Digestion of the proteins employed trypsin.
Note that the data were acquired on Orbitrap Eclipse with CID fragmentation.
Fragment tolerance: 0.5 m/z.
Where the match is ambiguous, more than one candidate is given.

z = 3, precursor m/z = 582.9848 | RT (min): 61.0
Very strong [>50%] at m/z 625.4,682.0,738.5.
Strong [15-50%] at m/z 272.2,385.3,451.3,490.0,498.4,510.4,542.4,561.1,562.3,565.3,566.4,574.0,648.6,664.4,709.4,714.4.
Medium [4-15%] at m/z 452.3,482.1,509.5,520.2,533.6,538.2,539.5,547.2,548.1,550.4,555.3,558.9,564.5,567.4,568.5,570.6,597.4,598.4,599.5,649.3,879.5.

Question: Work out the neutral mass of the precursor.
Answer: Mass (neutral) 1745.933 Da, computed as (m/z − 1.00728) × 3.

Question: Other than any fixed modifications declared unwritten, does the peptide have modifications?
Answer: Yes. What should be reported: a TMTpro tag on the N-terminus.

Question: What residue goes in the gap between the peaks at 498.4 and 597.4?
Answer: It works out to 99.0, which fits valine (V) (residue mass 99.1).

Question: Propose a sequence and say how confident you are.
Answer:
* (tmtpro)-QSGSPEEMVLLPR	0.99

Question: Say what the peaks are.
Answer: 272.2 y2; 385.3 y3; 498.4 y4; 510.4 b7^2; 542.4 y9^2; 597.4 y5; 625.4 b9^2; 664.4 b4; 682.0 b10^2; 738.5 b11^2

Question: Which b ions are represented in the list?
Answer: b4, b7, b9, b10 and b11.

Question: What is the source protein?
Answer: Intermembrane lipid transfer protein VPS13C (VPS13C, Q709C8), residues 2992 to 3004.